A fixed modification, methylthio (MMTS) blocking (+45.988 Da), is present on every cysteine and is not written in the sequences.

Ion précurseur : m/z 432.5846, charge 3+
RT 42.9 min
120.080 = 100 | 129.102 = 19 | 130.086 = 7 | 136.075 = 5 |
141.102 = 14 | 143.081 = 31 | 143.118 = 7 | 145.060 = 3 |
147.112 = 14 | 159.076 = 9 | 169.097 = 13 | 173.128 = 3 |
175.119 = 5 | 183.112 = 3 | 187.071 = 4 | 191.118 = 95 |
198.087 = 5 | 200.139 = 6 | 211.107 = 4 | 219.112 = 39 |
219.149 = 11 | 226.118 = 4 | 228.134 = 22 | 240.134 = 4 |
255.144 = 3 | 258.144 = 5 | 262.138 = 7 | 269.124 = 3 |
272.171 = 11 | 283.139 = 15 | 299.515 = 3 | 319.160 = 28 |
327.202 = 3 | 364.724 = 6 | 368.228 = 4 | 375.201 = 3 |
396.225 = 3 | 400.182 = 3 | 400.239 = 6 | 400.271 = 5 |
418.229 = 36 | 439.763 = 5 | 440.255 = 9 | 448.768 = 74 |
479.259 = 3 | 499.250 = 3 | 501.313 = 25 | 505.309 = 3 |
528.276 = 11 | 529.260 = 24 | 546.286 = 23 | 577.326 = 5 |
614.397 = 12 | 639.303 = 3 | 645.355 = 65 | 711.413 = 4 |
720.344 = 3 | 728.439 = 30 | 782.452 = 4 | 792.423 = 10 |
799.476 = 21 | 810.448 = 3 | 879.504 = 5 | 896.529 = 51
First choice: AASGLPANLTKPR
Confidence in the match: 99%
Calculated monoisotopic mass: 1294.7357 Da | Backbone bonds with an ion: 9 of 12 | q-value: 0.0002 | Precursor neutral mass: 1294.732 Da
Marked peaks:
b2	143.08
y1	175.12
internal-SGL-H2O	240.13
y2-NH3	255.14
internal-SGL	258.14
b4-H2O	269.12
y2	272.17
internal-PAN	283.14
internal-TKP	327.20
y6++	364.72
internal-LPAN	396.23
y7++	400.24
y8-H2O++	439.76
y8-NH3++	440.26
y8++	448.77
b6-H2O	479.26
y4	501.31
y9++	505.31
y5	614.40
y6-NH3	711.41
y6	728.44
y7-NH3	782.45
y7	799.48
y8-NH3	879.50
y8	896.53

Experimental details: Organism(s): Marchantia polymorpha. The peptides come from proteins digested with trypsin. Note that the data were acquired on Orbitrap Exploris 480 with HCD fragmentation.